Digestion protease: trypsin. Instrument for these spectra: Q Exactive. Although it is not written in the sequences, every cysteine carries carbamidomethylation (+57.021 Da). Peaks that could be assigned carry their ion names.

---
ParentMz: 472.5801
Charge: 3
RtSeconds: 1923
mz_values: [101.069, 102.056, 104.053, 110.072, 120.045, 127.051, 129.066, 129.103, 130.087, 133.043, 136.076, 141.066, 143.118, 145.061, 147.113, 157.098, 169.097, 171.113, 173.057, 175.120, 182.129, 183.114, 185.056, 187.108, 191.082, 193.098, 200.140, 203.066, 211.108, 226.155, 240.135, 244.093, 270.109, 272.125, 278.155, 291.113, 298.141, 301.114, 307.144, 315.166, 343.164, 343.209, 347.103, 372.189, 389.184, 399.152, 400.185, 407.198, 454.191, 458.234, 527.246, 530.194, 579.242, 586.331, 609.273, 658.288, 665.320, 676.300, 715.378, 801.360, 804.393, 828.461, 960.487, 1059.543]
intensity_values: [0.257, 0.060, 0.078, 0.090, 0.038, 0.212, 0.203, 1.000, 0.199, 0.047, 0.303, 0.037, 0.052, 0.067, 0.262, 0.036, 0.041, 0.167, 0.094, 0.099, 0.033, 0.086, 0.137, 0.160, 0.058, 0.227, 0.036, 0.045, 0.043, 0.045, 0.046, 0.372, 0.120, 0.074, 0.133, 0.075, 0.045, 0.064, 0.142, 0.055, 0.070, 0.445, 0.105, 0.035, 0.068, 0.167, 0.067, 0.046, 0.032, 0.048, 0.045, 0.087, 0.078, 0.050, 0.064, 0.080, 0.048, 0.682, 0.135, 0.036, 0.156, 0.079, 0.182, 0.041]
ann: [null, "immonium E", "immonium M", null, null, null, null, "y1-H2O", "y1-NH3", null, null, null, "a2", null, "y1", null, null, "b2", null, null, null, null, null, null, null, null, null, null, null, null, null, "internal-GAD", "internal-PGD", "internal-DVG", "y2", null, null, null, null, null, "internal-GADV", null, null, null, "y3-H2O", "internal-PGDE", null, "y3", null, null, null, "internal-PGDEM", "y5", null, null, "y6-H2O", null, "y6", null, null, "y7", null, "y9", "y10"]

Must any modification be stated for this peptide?
None to report.

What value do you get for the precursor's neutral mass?
Computed: 1414.718 Da. Method: (m/z − 1.00728) × 3.

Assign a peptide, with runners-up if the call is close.
IGADVGVKPGDEMK
How sure: near certain
Alternatives: none found

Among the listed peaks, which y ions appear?
y1, y2, y3, y5, y6, y7, y9 and y10.

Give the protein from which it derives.
TraB family protein (HMPREF9195_00765, A0AA87TFG4, Treponema medium), residues 91 to 104.

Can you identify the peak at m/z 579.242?
m/z 579.242 is due to y5, that is, the last 5 residues (GDEMK), charge 1+.

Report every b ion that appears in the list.
b2.